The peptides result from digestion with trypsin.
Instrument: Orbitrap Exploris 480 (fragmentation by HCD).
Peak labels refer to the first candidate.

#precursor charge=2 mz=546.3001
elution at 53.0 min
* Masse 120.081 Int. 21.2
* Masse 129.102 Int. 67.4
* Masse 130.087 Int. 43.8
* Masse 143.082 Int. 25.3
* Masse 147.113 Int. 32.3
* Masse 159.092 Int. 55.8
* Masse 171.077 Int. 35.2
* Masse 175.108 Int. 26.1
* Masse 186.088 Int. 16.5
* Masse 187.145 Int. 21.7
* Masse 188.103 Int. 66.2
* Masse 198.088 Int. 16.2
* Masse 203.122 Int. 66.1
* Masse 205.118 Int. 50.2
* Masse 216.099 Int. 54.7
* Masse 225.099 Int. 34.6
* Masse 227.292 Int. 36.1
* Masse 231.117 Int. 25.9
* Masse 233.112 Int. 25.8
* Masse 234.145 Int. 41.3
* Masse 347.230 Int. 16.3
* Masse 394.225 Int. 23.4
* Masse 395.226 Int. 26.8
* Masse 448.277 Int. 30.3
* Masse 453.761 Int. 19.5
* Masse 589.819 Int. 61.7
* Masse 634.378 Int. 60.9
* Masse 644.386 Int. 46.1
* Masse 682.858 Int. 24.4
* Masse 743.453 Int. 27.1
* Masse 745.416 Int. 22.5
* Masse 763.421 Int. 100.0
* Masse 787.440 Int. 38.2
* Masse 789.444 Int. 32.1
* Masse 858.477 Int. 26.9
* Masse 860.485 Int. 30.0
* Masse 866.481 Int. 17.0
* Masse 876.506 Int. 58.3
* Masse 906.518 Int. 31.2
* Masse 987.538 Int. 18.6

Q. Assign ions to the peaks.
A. 147.113 y1, 234.145 y2, 347.230 y3, 448.277 y4, 634.378 y6, 763.421 y7, 876.506 y8, 216.099 b2, 129.102 y1-H2O, 130.087 y1-NH3, 745.416 y7-H2O, 198.088 b2-H2O, 188.103 a2

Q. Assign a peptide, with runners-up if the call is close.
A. NTLESVTLSK, probability 99%

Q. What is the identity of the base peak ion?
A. m/z 763.421 corresponds to y7, i.e. the last 7 residues (ESVTLSK), charge 1+.

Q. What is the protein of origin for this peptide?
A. Filament-like plant protein 6 (FPP6, Q9C698), residues 162 to 171 (not unique: other genes encoding it, 5).

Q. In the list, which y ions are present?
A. y1, y2, y3, y4, y6, y7 and y8.